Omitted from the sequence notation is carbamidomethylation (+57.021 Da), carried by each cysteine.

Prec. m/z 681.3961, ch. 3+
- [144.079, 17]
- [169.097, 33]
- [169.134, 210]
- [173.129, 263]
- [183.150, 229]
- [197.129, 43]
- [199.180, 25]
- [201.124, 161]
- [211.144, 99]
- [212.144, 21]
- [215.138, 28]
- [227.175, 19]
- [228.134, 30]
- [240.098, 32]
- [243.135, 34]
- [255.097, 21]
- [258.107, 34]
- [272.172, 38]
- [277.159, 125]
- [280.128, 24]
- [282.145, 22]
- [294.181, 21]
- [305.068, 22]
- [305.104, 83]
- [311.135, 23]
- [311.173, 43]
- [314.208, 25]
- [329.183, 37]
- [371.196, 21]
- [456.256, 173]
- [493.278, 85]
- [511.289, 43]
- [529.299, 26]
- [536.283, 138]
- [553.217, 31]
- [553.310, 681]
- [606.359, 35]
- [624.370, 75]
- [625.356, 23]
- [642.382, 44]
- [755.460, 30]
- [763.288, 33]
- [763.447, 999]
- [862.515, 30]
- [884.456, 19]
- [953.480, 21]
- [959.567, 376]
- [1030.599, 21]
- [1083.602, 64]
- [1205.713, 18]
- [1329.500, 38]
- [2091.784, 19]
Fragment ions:
y2 +PR 272.172
y4 +PS 456.256
y5 +P 553.310
y5^2 277.159
y7 +PL 763.447
y8 +V 862.515
y9 +P 959.567
y10 +A 1030.599
b2 +SL 201.124
b3 +I 314.208
b5 +NT 529.299
b6 +L 642.382
b7 +L 755.460
b10 +EQA 1083.602
y5-17 536.283
b5-18 511.289
b6-18 624.370
b6-17 625.356
a2 173.129
internal AP 169.097
internal PV-28 169.134
internal PL-28 183.150
internal PV 197.129
internal LI-28 199.180
internal PL 211.144
internal TL 215.138
internal LI 227.175
internal IN 228.134
internal EQ-18 240.098
internal LE 243.135
internal EQ 258.107
internal PPS 282.145
internal PVP 294.181
internal INT-18 311.173
internal INT 329.183
Putative peptide: SLINTLLEQAPVPLPPSPR (secure, 99%)
Formula: C93H156N24O27 | Explained intensity: 89% | Bond coverage: 12 of 18 | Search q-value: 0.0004 | Protein: CCR4-Not complex 3'-5'-exoribonuclease subunit Ccr4 (SMACR_09140, A0A8S8ZS29) | Protein positions: 361-379 | Species: Sordaria macrospora | Order not fixed by the main ion series: S1-L2, N4-T5, E8-Q9, P13-L14, P16-S17, P18-R19

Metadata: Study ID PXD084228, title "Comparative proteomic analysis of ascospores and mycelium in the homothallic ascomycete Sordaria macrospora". Source species: Sordaria macrospora. Recorded for this sample: genotype: wild type; medium: SWG medium. The proteins had been digested by trypsin. Mass spectrometer: Q Exactive HF. Fragmentation method: HCD.